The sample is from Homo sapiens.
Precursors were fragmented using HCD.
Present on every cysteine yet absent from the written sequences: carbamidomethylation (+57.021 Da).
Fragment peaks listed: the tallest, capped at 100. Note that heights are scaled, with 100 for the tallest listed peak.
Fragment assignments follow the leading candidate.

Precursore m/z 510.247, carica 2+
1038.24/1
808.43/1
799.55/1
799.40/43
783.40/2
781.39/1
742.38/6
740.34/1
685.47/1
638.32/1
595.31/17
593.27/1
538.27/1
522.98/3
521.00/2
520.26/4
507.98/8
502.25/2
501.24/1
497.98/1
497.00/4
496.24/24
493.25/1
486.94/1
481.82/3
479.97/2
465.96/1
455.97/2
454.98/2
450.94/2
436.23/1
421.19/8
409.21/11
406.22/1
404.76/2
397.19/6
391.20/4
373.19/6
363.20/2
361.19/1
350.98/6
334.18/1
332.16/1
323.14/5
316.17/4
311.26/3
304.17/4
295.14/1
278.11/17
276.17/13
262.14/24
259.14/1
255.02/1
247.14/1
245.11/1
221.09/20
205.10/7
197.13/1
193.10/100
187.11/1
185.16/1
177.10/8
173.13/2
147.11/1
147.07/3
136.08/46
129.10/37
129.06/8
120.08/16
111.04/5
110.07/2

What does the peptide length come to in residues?
9 residues long.

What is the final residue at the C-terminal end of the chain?
Aspartate, i.e. D.

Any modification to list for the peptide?
No modifications to list.

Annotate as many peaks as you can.
262.14 (y(2) +KD) | 409.21 (y(3) +F) | 496.24 (y(4) +S) | 595.31 (y(5) +V) | 742.38 (y(6) +F) | 799.40 (y(7) +G) | 221.09 (b(2) +GY) | 278.11 (b(3) +G) | 245.11 (y(2)-17) | 391.20 (y(3)-18) | 781.39 (y(7)-18) | 593.27 (b(6)-18) | 740.34 (b(7)-18) | 193.10 (a(2)) | 501.24 (precursor-18^2) | 177.10 (GF-28 internal) | 187.11 (VS internal) | 205.10 (GF internal) | 247.14 (FV internal) | 276.17 (FK internal) | 304.17 (GFV internal) | 316.17 (FVS-18 internal) | 334.18 (FVS internal) | 363.20 (SFK internal) | 120.08 (imm F) | 136.08 (imm Y)

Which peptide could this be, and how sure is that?
1. GYGFVSFKD - 0.99